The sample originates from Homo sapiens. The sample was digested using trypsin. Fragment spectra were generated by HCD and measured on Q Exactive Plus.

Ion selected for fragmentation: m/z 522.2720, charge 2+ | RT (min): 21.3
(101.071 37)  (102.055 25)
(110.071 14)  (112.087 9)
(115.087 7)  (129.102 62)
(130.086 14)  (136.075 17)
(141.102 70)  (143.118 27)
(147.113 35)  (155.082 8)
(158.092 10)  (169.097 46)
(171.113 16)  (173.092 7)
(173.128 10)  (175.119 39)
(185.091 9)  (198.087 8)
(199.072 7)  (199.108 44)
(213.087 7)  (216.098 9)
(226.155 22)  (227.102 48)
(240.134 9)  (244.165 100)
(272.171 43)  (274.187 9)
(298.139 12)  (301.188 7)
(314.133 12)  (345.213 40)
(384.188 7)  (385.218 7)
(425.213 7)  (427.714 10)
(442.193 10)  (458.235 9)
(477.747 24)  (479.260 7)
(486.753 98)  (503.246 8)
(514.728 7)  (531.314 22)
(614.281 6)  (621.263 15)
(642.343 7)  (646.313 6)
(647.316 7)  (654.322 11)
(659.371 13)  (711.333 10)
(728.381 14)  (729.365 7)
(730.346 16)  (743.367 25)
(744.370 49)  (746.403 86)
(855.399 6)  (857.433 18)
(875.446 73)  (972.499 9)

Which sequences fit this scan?
APESQSVTPK
Chance of being right: 99%

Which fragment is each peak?
147.113 is y1, 244.165 is y2, 345.213 is y3, 531.314 is y5, 659.371 is y6, 746.403 is y7, 875.446 is y8, 972.499 is y9, 486.753 is y9(2+), 169.097 is b2, 298.139 is b3, 129.102 is y1-H2O, 130.086 is y1-NH3, 226.155 is y2-H2O, 642.343 is y6-NH3, 857.433 is y8-H2O, 477.747 is y9-H2O(2+), 141.102 is a2, 171.113 is int TP-CO, 198.087 is int SQ-H2O, 199.108 is int TP, 216.098 is int SQ, 227.102 is int PE, 314.133 is int PES, 442.193 is int PESQ, 101.071 is immonium Q, 102.055 is immonium E

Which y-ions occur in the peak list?
y1, y2, y3, y5, y6, y7, y8 and y9.

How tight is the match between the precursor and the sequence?
From the calculated m/z, 522.2720, an error of 0.0 ppm follows.